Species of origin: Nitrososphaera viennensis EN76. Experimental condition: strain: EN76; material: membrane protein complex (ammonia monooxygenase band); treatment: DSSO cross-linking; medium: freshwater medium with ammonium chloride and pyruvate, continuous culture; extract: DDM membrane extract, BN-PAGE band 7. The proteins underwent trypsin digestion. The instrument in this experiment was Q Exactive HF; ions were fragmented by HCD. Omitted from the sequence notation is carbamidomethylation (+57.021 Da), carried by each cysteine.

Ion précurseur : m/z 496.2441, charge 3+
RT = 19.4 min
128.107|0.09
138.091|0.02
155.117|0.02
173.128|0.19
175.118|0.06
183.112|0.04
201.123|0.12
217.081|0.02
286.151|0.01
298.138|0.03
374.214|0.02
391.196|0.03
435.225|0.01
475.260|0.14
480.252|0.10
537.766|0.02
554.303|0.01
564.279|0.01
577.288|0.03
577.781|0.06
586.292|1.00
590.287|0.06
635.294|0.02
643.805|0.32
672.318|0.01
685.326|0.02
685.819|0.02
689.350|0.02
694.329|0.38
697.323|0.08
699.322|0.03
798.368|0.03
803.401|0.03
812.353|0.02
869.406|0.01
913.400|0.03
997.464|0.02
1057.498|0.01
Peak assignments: 175.12 (y1+ +R), 374.21 (y3+ +AQ), 475.26 (y4+ +T), 590.29 (y5+ +D), 689.35 (y6+ +V), 803.40 (y7+ +N), 480.25 (y8++ +R), 537.77 (y9++ +D), 586.29 (y10++ +P), 391.20 (y10+++), 643.81 (y11++ +D), 694.33 (y12++ +T), 201.12 (b2+ +VT), 798.37 (b7+), 286.15 (y2-NH3+), 1057.50 (y9-NH3+), 577.29 (y10-H2O++), 577.78 (y10-NH3++), 635.29 (y11-NH3++), 685.33 (y12-H2O++), 685.82 (y12-NH3++), 183.11 (b2-H2O+), 298.14 (b3-H2O+), 173.13 (a2+), 217.08 (int. TD), 697.32 (int. PDRNVD)
Suggested sequence: VTDPDRNVDTAQR - very high
Molecular formula: C59H99N21O24 | Calculated monoisotopic mass: 1485.7172 Da | Share of listed intensity explained: 91% | Taxon: Nitrososphaera viennensis